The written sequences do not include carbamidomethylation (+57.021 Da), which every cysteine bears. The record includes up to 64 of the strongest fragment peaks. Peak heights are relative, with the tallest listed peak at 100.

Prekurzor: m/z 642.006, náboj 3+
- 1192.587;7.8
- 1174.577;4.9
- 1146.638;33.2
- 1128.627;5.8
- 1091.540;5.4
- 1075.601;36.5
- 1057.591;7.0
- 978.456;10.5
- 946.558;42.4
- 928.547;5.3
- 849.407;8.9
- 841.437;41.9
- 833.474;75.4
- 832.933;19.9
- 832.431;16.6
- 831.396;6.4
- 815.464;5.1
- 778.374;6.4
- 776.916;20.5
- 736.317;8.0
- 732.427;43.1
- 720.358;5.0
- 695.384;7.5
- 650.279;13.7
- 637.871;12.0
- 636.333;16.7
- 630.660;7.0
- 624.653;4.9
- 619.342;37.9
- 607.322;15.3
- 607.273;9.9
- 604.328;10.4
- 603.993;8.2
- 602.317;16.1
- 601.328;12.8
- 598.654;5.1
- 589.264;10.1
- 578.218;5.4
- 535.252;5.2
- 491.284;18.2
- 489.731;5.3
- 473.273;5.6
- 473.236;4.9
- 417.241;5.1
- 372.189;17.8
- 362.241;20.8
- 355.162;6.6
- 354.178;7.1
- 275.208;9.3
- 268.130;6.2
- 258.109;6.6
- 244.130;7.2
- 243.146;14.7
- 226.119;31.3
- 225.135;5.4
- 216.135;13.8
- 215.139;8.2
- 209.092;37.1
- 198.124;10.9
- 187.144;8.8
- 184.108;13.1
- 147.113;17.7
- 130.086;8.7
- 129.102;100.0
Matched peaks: none
Best hit: unassigned
Measured neutral mass: 1922.996 Da

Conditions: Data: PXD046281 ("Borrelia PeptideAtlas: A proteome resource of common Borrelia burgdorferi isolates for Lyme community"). The sample derives from Borreliella burgdorferi. Recorded for this sample: run type: fraction series; strain: B31-5A4; extract: total proteome, high pH reversed-phase fractionation; fraction: fraction 11.